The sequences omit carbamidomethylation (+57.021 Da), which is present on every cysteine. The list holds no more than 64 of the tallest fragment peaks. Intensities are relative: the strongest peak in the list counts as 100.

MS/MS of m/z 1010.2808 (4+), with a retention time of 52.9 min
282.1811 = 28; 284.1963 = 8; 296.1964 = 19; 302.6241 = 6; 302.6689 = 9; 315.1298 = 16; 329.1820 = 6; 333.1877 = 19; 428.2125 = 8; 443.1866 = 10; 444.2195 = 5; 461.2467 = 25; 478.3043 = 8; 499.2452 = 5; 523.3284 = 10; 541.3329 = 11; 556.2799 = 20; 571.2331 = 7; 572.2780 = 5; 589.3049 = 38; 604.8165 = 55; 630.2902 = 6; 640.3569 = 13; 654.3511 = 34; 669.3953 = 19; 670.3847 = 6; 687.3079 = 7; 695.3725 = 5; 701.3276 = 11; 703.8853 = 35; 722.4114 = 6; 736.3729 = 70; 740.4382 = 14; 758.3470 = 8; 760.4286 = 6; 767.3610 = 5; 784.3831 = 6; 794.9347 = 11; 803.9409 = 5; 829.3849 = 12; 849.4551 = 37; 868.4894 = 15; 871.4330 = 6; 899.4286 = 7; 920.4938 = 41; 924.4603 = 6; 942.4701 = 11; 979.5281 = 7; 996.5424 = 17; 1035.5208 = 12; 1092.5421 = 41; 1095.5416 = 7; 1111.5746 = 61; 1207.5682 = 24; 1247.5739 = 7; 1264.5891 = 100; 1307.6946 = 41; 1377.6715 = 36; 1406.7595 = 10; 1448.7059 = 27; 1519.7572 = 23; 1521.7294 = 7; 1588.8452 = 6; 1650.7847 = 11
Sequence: LVAGSIQAQQDPVVLSLLGAGEQLMAALGDGDALFQQASR
Conf.: almost certain
Formula: C175H289N49O58S
Calculated monoisotopic mass: 4037.0892 Da
Cleavages seen: 22 of 39
Taxon: Echinococcus multilocularis
Neutral mass: 4037.094 Da
Residues the ladder does not order: L1-A3, G4-I6, A8-Q9, P12-V13, L15-L24, A38-R40
Assigned peaks: b3 at 284.1963, PVV internal at 296.1964, GEQ internal at 315.1298, SIQ internal at 329.1820, y3 at 333.1877, GEQL internal at 428.2125, AQQD internal at 443.1866, y4-NH3 at 444.2195, y4 at 461.2467, b6-H2O at 523.3284, b6 at 541.3329, y5-NH3 at 572.2780, y5 at 589.3049, b7 at 669.3953, b8-H2O at 722.4114, y6 at 736.3729, y7 at 849.4551, b9 at 868.4894, y8 at 920.4938, b10-NH3 at 979.5281, b10 at 996.5424, y9 at 1035.5208, y10 at 1092.5421, b11 at 1111.5746, y11 at 1207.5682, y12-NH3 at 1247.5739, y12 at 1264.5891, b13 at 1307.6946, y13 at 1377.6715, b14 at 1406.7595, y14 at 1448.7059, y15 at 1519.7572, y16 at 1650.7847

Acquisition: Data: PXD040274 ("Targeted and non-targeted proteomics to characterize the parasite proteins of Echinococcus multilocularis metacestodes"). The material is from Echinococcus multilocularis. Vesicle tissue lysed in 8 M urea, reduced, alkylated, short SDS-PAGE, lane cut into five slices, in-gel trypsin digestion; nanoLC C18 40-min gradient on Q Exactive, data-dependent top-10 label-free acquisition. Sample details: material: metacestode vesicle tissue; method: nanoLC C18, Q Exactive, data-dependent label-free. Enzymatic digestion was performed using trypsin. Fragmentation by HCD.